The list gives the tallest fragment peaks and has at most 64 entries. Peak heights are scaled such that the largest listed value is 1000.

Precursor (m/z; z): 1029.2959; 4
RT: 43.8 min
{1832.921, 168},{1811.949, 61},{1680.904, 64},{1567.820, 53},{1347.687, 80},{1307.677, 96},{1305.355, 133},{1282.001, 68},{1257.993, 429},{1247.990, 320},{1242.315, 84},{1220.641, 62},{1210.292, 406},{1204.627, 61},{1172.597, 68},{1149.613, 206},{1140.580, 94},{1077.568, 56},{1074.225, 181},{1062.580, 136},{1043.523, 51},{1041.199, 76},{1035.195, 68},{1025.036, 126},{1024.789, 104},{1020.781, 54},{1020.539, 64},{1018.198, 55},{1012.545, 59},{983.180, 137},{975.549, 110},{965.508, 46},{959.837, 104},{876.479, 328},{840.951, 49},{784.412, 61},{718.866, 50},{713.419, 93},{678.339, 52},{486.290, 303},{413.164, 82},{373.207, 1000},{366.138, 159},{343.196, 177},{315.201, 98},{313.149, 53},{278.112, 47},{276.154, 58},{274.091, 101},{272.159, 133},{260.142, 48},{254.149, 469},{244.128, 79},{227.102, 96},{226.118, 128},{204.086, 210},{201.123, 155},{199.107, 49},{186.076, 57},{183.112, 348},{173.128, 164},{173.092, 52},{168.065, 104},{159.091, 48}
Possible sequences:
- VTAAPQSVCALRAVDQSVLLMKPDAELSASSVYNLLPEK (probable)
Share of listed intensity explained: 75%
Assignments:
* 276.154 = y2
* 373.207 = y3
* 486.290 = y4
* 713.419 = y6
* 876.479 = y7
* 975.549 = y8
* 1062.580 = y9
* 1149.613 = y10
* 1220.641 = y11
* 1307.677 = y12
* 1832.921 = y17
* 1257.993 = y35^3+
* 1305.355 = y37^3+
* 201.123 = b2
* 272.159 = b3
* 343.196 = b4
* 1077.568 = b21^2+
* 1347.687 = b26^2+
* 965.508 = b28^3+
* 1018.198 = b30^3+
* 1172.597 = b34^3+
* 1210.292 = b35^3+
* 1247.990 = b36^3+
* 183.112 = b2-18
* 254.149 = b3-18
* 173.128 = a2
* 315.201 = a4
* 1024.789 = precursor-18^4+
* 1025.036 = precursor-17^4+
* 173.092 = internal TA
* 199.107 = internal PE-28
* 226.118 = internal PQ
* 227.102 = internal PE
* 244.128 = internal TAA
* 260.142 = internal MK
* 278.112 = internal YN
* 313.149 = internal PQS
* 413.164 = internal PDAE

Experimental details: The sample: material: plasma. Proteins were digested with trypsin. Acquired with HCD fragmentation.